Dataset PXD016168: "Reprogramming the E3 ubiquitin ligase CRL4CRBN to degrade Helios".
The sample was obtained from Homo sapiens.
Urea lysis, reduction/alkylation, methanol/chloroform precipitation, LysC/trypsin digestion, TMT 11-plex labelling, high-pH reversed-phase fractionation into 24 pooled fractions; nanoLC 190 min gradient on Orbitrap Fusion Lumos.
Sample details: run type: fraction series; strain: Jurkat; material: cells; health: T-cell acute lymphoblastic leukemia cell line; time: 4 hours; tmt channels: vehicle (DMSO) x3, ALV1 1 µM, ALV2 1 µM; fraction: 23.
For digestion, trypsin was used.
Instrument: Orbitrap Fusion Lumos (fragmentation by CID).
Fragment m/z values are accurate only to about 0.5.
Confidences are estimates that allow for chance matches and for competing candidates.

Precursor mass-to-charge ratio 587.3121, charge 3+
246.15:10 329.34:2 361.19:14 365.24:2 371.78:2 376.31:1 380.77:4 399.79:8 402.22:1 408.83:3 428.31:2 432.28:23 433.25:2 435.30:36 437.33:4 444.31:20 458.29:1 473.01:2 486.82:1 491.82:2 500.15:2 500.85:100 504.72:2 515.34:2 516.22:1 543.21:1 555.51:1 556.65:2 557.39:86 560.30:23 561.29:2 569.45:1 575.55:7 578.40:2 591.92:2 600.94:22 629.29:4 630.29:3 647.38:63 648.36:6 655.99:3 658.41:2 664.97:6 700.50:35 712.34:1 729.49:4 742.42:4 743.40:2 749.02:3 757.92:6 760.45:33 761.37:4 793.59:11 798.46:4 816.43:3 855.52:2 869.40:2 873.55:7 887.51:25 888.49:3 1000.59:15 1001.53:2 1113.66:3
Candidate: [TMT6plex]-PMEAASAILSQADAR
Reliability: 99%
Could also be: none in contention
Modified residues: a TMT 6/10/11-plex tag on the N-terminus
Precursor mass error: +0.4 ppm
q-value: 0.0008
Protein match: Guanine nucleotide-binding protein-like 3 (GNL3, Q9BVP2)
Location: 333-347
Protein's organism: Homo sapiens
Neutral mass: 1758.914 Da
Order taken from the database: P1-A4
What each peak is:
246.15	y2
361.19	y3
432.28	y4
560.30	y5
647.38	y6
760.45	y7
380.77	y7++
873.55	y8
437.33	y8++
658.41	b4
729.49	b5
816.43	b6
887.51	b7
444.31	b7++
1000.59	b8
500.85	b8++
1113.66	b9
557.39	b9++
600.94	b10++
664.97	b11++
700.50	b12++
757.92	b13++
793.59	b14++
629.29	y6-H2O
742.42	y7-H2O
855.52	y8-H2O
428.31	y8-H2O++
798.46	b6-H2O
435.30	b7-H2O++
491.82	b8-H2O++
655.99	b11-H2O++
749.02	b13-H2O++
433.25	y4 iso1
561.29	y5 iso1
648.36	y6 iso1
743.40	y7-H2O iso1
761.37	y7 iso1
888.49	b7 iso1
1001.53	b8 iso1